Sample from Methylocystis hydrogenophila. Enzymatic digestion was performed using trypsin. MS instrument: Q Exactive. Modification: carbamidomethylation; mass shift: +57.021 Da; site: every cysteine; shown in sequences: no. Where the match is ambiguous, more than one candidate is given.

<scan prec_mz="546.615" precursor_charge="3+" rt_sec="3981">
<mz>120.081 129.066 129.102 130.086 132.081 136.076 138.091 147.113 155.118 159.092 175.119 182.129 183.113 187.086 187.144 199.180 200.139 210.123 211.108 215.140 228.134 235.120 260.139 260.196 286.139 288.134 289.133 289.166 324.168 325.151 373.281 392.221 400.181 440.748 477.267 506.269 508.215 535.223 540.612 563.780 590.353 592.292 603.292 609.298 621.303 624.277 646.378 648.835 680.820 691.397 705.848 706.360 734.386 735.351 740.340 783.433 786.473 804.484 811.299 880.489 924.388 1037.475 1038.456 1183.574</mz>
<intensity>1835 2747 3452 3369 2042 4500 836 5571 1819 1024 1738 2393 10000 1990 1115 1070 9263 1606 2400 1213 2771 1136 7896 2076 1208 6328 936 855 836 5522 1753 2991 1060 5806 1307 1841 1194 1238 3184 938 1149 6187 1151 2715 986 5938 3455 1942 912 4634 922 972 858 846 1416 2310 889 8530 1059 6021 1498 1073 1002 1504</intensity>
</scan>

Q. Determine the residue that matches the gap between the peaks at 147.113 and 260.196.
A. The peaks are 113.083 apart, matching leucine or isoleucine (L/I) with residue mass 113.084.

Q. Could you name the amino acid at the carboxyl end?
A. Lysine, K.

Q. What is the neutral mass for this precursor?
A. That works out to 1636.823 Da: (m/z − 1.00728) × 3.

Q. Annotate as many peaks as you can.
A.
* 129.102 = y1-18
* 130.086 = y1-17
* 147.113 = y1
* 187.144 = y3(2+)
* 200.139 = a2
* 210.123 = b2-18
* 211.108 = b2-17
* 228.134 = b2
* 235.120 = int. PH
* 260.196 = y2
* 286.139 = int. LGD
* 324.168 = b3-18
* 325.151 = b3-17
* 373.281 = y3
* 392.221 = y7(2+)
* 400.181 = int. NLGD
* 440.748 = y8(2+)
* 506.269 = y9(2+)
* 508.215 = int. PHSAD
* 540.612 = precursor-18(3+)
* 563.780 = y10(2+)
* 592.292 = y11(2+)
* 609.298 = b6-18
* 621.303 = int. PHSADI
* 624.277 = b12-18(2+)
* 646.378 = y6
* 648.835 = y12(2+)
* 680.820 = b13-18(2+)
* 740.340 = b7-18
* 783.433 = y7
* 880.489 = y8
* 1183.574 = y11

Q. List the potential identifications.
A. QVNLGDMPHSADILK 99%

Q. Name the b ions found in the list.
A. b2.